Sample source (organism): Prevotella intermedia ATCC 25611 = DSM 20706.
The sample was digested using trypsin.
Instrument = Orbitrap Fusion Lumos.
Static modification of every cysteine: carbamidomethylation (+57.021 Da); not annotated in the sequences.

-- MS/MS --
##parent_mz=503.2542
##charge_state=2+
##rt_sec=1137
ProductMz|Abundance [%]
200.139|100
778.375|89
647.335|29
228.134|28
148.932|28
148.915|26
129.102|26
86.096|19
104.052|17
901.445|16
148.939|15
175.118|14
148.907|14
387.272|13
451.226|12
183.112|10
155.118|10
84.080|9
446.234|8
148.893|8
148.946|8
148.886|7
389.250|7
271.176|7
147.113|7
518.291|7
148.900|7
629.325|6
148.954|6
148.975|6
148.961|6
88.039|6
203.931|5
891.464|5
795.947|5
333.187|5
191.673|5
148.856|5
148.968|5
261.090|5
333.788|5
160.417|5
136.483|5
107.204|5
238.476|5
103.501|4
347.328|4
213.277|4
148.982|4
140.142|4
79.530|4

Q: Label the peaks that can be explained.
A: 147.113 y1 | 389.250 y3 | 518.291 y4 | 647.335 y5 | 778.375 y6 | 891.464 y7 | 446.234 y7(2+) | 228.134 b2 | 129.102 y1-H2O | 629.325 y5-H2O | 200.139 a2 | 261.090 ME internal | 84.080 Imm-K-NH3 | 86.096 Imm-L/I | 104.052 Imm-M

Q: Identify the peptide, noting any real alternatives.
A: NLMEENKK, 0.99

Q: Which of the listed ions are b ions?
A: b2.

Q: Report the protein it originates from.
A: AMP-binding enzyme (CTI18_09265, A0A0H5B7E6), residues 510 to 517 (not unique: other genes encoding it, 7).

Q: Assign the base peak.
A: That's a2 at m/z 200.139, in other words the first 2 residues (NL), charge 1+, minus CO.

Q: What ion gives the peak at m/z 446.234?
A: The signal at m/z 446.234 is annotated y7(2+): the last 7 residues (LMEENKK), charge 2+.